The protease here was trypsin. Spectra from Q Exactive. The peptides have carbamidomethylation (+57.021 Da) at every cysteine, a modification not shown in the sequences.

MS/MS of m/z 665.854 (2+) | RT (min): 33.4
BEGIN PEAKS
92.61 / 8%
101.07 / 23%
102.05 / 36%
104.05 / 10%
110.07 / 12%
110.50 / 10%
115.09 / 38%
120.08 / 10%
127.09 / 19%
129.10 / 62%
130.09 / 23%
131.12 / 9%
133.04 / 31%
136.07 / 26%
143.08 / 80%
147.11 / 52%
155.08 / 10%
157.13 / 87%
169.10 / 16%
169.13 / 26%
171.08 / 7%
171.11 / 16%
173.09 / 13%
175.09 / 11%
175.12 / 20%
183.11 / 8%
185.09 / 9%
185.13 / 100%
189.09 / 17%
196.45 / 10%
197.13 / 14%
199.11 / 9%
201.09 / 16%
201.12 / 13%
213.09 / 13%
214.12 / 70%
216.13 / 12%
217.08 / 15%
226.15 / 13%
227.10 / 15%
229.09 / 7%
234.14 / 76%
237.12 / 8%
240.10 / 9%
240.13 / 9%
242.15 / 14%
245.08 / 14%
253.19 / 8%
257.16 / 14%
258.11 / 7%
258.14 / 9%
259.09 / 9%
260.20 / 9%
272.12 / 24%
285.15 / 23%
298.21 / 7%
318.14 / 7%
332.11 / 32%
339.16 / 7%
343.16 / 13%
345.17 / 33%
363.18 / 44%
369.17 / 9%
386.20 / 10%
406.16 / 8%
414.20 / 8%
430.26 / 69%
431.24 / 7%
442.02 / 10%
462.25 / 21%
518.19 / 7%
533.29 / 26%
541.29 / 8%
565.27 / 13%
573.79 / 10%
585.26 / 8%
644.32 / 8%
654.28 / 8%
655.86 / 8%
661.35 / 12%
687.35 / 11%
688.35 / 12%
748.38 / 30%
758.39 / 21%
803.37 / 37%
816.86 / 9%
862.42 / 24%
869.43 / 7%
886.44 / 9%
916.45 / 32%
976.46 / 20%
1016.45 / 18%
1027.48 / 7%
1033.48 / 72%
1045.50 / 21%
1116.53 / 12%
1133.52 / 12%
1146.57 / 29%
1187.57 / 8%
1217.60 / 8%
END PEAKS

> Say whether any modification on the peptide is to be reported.
No, none to report.

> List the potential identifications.
LALGNNSQAVESK
Conf.: almost certain

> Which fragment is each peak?
- y1, 147.11
- y2, 234.14
- y3, 363.18
- y4, 462.25
- y5, 533.29
- y6, 661.35
- y7, 748.38
- y8, 862.42
- y9, 976.46
- y10, 1033.48
- y11, 1146.57
- y11^2, 573.79
- y12, 1217.60
- b2, 185.13
- b3, 298.21
- y1-H2O, 129.10
- y1-NH3, 130.09
- y2-H2O, 216.13
- y3-H2O, 345.17
- y6-NH3, 644.32
- y10-NH3, 1016.45
- y11-NH3^2, 565.27
- a2, 157.13
- internal ALG, 242.15
- internal LGN, 285.15
- internal SQAV, 386.20
- Q immonium, 101.07
- E immonium, 102.05

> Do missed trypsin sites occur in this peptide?
There are none.

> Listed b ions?
b2 and b3.